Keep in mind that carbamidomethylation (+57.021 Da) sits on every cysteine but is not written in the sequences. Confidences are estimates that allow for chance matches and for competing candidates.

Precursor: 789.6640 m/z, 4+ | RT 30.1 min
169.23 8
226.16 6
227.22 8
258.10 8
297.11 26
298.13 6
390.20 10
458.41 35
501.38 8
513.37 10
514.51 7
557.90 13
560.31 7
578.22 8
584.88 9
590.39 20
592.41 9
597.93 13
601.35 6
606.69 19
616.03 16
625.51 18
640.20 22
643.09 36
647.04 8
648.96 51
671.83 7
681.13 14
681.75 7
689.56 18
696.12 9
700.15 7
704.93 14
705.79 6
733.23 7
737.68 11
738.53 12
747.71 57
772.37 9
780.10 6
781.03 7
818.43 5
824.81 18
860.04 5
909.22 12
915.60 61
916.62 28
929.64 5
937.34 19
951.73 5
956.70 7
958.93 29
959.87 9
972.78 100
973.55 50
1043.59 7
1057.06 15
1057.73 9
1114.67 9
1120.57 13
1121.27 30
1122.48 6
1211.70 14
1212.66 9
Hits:
* VGAERNEAEARPKPAAPGAAPAQPEVTVSQR isolated at M+1: 0.70
* VGAERN[Deamidated]EAEARPKPAAPGAAPAQPEVTVSQR: 0.10
Observed mass: 3154.627 Da (M+1 peak)
Fragment annotation, assuming the first:
169.23 8 ?
226.16 6 ?
227.22 8 ?
258.10 8 ?
297.11 26 ?
298.13 6 ?
390.20 10 y3
458.41 35 y8^2
501.38 8 ?
513.37 10 b5
514.51 7 ?
557.90 13 y10^2
560.31 7 ?
578.22 8 ?
584.88 9 ?
590.39 20 y5
592.41 9 b11^2
597.93 13 ?
601.35 6 ?
606.69 19 y11^2
616.03 16 ?
625.51 18 ?
640.20 22 ?
643.09 36 ?
647.04 8 ?
648.96 51 b20^3
671.83 7 ?
681.13 14 ?
681.75 7 ?
689.56 18 y6
696.12 9 ?
700.15 7 ?
704.93 14 b13^2 or b22^3
705.79 6 ?
733.23 7 ?
737.68 11 ?
738.53 12 b7-18
747.71 57 b23^3
772.37 9 ?
780.10 6 ?
781.03 7 ?
818.43 5 y7
824.81 18 b16^2
860.04 5 ?
909.22 12 ?
915.60 61 y8
916.62 28 y8 M+1
929.64 5 ?
937.34 19 b19^2
951.73 5 b29^3
956.70 7 b9
958.93 29 ?
959.87 9 ?
972.78 100 b20^2
973.55 50 ?
1043.59 7 y9
1057.06 15 ?
1057.73 9 ?
1114.67 9 y10
1120.57 13 b23^2
1121.27 30 ?
1122.48 6 ?
1211.70 14 y11
1212.66 9 y11 M+1

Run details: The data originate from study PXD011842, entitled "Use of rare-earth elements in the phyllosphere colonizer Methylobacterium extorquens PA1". Organism of origin: Methylorubrum extorquens PA1. Sample conditions: strain: PA1; material: bacterial cells. Proteins were subjected to digestion with trypsin. Precursors were fragmented using HCD; instrument: Orbitrap Fusion. MS2 resolution: low (0.5 m/z tolerance).